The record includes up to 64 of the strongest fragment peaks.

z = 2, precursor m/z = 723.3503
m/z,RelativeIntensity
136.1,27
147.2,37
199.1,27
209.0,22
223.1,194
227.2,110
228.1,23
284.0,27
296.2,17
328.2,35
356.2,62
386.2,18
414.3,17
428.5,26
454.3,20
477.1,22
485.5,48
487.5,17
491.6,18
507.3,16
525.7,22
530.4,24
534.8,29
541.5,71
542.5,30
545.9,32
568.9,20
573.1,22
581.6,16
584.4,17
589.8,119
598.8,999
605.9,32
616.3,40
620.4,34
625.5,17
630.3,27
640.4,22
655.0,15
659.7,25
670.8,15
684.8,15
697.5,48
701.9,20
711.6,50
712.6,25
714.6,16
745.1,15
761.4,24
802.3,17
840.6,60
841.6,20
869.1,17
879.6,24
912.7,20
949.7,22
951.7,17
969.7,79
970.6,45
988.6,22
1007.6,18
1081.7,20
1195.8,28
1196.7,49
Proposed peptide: SYPEEEAVSGIHK (0.99)
Modifications: none
Molecular formula: C63H96N16O23
Theoretical neutral mass: 1444.6834 Da
Precursor mass error: +1.8 ppm
Matched intensity: 56%
Bond coverage: 7 of 12
Stretches of unproven order: S1-Y2, P3-E4, S9-H12
Annotated peaks:
immonium Y	136.1
y1	147.2
a2	223.1
y9^2+	485.5
y5	541.5
y5 isotope	542.5
y11^2+	598.8
y6	640.4
y7	711.6
y7 isotope	712.6
y8	840.6
y8 isotope	841.6
y9	969.7
y9 isotope	970.6
y11	1195.8

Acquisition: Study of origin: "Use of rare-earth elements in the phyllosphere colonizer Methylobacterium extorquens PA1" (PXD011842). Organism of origin: Methylorubrum extorquens PA1. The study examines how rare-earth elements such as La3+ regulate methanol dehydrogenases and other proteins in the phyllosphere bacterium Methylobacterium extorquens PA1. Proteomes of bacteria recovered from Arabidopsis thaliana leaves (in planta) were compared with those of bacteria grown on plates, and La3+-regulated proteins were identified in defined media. Recorded for this sample: strain: PA1; material: bacterial cells. Cleaved with trypsin. Mass spectrometer Orbitrap Fusion, fragmentation HCD. The fragment scans are low resolution (about ±0.5 m/z).